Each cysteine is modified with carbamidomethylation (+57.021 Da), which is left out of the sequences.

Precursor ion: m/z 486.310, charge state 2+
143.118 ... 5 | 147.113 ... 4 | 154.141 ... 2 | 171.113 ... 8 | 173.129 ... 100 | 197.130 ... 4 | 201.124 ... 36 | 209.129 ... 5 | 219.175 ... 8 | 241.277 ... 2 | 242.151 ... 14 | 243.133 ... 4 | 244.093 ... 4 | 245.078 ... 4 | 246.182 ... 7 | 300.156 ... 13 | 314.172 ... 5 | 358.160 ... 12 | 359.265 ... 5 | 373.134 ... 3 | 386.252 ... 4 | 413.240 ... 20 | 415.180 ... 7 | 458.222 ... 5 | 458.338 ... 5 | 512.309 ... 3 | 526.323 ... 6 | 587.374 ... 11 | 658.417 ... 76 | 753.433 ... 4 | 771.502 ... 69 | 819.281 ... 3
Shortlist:
  SLIAEVLVK [firm, 99%]
Bond coverage: 7 of 8; From protein: Secretoglobin family 1D member 2 (SCGB1D2, O95969); Residues: 75-83; Measured neutral mass: 970.605 Da
Peak identities:
143.118 ... 5 unassigned | 147.113 ... 4 y1 | 154.141 ... 2 unassigned | 171.113 ... 8 unassigned | 173.129 ... 100 a2 | 197.130 ... 4 unassigned | 201.124 ... 36 b2 | 209.129 ... 5 unassigned | 219.175 ... 8 unassigned | 241.277 ... 2 unassigned | 242.151 ... 14 unassigned | 243.133 ... 4 unassigned | 244.093 ... 4 unassigned | 245.078 ... 4 unassigned | 246.182 ... 7 y2 | 300.156 ... 13 int(AEV) | 314.172 ... 5 int(IAE) | 358.160 ... 12 unassigned | 359.265 ... 5 y3 | 373.134 ... 3 unassigned | 386.252 ... 4 y7 2+ | 413.240 ... 20 int(IAEV) | 415.180 ... 7 unassigned | 458.222 ... 5 unassigned | 458.338 ... 5 y4 | 512.309 ... 3 unassigned | 526.323 ... 6 unassigned | 587.374 ... 11 y5 | 658.417 ... 76 y6 | 753.433 ... 4 unassigned | 771.502 ... 69 y7 | 819.281 ... 3 unassigned

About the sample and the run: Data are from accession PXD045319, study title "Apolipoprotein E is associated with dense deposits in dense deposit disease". Sample from Homo sapiens. Sample conditions: material: laser-microdissected glomeruli (FFPE kidney biopsy); clinical group: C3 glomerulonephritis. Protease used: trypsin.